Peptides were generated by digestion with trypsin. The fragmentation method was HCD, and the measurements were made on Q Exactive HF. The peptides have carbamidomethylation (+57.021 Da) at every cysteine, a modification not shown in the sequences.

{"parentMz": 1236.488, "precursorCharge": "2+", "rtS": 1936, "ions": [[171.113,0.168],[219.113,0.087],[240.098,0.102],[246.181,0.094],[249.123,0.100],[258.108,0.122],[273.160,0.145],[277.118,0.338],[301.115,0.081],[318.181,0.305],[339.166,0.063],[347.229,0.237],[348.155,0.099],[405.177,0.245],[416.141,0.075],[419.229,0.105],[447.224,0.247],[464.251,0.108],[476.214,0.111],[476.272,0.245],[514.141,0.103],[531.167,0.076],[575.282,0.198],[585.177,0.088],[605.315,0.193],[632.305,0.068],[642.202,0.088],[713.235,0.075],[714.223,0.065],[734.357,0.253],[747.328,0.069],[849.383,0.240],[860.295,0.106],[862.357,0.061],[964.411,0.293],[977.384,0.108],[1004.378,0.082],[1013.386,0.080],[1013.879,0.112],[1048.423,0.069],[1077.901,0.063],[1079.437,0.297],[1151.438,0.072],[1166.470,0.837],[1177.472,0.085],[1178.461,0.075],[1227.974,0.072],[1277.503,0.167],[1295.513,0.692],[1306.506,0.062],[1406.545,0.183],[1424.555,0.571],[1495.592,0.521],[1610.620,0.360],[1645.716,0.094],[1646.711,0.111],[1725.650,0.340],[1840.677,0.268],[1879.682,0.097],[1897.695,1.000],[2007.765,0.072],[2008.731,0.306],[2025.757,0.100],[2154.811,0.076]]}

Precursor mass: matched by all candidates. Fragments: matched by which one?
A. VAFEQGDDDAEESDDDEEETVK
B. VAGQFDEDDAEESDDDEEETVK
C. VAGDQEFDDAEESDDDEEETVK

Result: A, VAFEQGDDDAEESDDDEEETVK. In terms of matched b and y ions, the counts are 32 for A, 22 for B and 22 for C.

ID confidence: confident
Peaks accounted for: 171.11 -> b(2), 219.11 -> internal-AF, 240.10 -> internal-EQ-18, 246.18 -> y(2), 249.12 -> internal-FE-28, 258.11 -> internal-EQ, 277.12 -> internal-FE, 301.12 -> internal-QGD, 318.18 -> b(3), 347.23 -> y(3), 348.16 -> internal-AFE, 405.18 -> internal-FEQ, 416.14 -> internal-QGDD, 419.23 -> a(4), 447.22 -> b(4), 476.21 -> internal-AFEQ, 476.27 -> y(4), 575.28 -> b(5), 605.32 -> y(5), 632.31 -> b(6), 734.36 -> y(6), 747.33 -> b(7), 849.38 -> y(7), 862.36 -> b(8), 964.41 -> y(8), 977.38 -> b(9), 1004.38 -> y(18)-18(2+), 1013.39 -> y(18)(2+), 1013.88 -> y(18)(2+) iso1, 1048.42 -> b(10), 1077.90 -> y(19)(2+), 1079.44 -> y(9), 1151.44 -> y(20)(2+), 1166.47 -> y(10), 1177.47 -> b(11), 1227.97 -> precursor-17(2+), 1277.50 -> y(11)-18, 1295.51 -> y(11), 1306.51 -> b(12), 1406.55 -> y(12)-18, 1424.56 -> y(12), 1495.59 -> y(13), 1610.62 -> y(14), 1725.65 -> y(15), 1840.68 -> y(16), 1879.68 -> y(17)-18, 1897.70 -> y(17), 2008.73 -> y(18)-17, 2025.76 -> y(18), 2154.81 -> y(19)